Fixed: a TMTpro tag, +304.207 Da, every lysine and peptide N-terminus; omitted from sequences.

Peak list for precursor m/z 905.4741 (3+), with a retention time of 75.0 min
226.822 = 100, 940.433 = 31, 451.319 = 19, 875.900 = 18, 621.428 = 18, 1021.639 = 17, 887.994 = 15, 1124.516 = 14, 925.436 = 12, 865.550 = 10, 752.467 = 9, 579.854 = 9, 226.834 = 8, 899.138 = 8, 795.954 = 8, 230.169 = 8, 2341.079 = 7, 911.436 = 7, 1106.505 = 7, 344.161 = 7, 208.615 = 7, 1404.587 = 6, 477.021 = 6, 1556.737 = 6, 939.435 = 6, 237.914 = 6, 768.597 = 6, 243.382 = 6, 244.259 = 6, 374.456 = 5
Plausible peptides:
1. DFGGSGDPSPYTAHGVLMGIK [good, 90%]
Mods: only the fixed ones; Chemical formula: C109[13C]14H190N26[15N]4O36S; Precursor mass error: -1.0 ppm; Matched intensity: 47%; Bonds covered: 9 of 20; Taxon: Bdellovibrio bacteriovorus
Annotation:
b7	940.433
y1	451.319
b15²⁺	875.900
y3	621.428
y7	1021.639
y14²⁺	887.994
b9	1124.516
b16²⁺	925.436
y5	865.550
y4	752.467
y8²⁺	579.854
y12²⁺	795.954
b9-H2O	1106.505

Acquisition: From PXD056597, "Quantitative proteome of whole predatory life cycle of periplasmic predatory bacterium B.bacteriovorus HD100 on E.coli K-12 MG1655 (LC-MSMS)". The origin of the sample is Bdellovibrio bacteriovorus HD100. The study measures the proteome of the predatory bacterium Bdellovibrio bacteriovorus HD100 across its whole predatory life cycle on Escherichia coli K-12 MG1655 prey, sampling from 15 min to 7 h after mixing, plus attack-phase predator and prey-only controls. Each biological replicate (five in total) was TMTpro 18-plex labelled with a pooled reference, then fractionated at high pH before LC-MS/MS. The sample: strain: HD100 and K-12 MG1655; material: cell pellet; genotype: wild type; medium: Ca/HEPES buffer. Proteolysis was carried out with trypsin. MS used: Orbitrap Fusion Lumos.